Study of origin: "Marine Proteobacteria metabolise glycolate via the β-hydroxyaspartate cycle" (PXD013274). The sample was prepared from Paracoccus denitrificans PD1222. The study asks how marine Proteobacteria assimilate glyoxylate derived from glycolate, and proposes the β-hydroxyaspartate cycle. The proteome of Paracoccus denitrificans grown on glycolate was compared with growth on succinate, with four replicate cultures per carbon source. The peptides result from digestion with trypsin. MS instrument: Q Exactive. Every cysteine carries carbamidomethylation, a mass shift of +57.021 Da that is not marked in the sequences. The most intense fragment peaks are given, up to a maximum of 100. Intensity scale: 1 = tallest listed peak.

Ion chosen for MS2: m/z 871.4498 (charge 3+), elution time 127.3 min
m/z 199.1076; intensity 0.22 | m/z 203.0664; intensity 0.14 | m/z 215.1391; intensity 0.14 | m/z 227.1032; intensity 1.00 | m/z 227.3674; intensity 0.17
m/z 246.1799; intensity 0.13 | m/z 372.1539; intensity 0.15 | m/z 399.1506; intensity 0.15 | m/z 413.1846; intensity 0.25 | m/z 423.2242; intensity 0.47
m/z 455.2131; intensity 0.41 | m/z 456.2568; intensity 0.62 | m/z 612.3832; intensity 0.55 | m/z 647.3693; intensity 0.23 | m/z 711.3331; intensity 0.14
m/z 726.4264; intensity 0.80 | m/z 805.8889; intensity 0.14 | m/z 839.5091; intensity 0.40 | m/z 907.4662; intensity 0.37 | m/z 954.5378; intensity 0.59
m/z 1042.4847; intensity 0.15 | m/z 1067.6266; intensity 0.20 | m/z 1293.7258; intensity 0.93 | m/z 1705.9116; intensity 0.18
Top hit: AIDGQPEPVPEWPELDINPLNLR
P(correct): 90%
Alternative assignments: n/a
Chemical formula: C118H182N30O37 | Explained intensity: 79% | Backbone bonds with an ion: 8 of 22 | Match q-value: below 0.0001 | Protein: Peptidoglycan glycosyltransferase (Pden_4035, A1B9A7) | Precursor neutral mass: 2611.328 Da | Residues whose order the peaks leave open: A1-E7, P8-V9, P10-W12, P13-E14, P19-R23
Assignments:
* 227.1032 = int(PE)
* 1293.7258 = y11
* 726.4264 = y6
* 954.5378 = y8
* 612.3832 = y5
* 423.2242 = int(PEPV)
* 455.2131 = int(PELD)
* 839.5091 = y7
* 907.4662 = b9
* 413.1846 = int(PEW)
* 647.3693 = y11^2+
* 199.1076 = int(PE-CO)
* 1067.6266 = y9
* 1705.9116 = y14
* 711.3331 = b7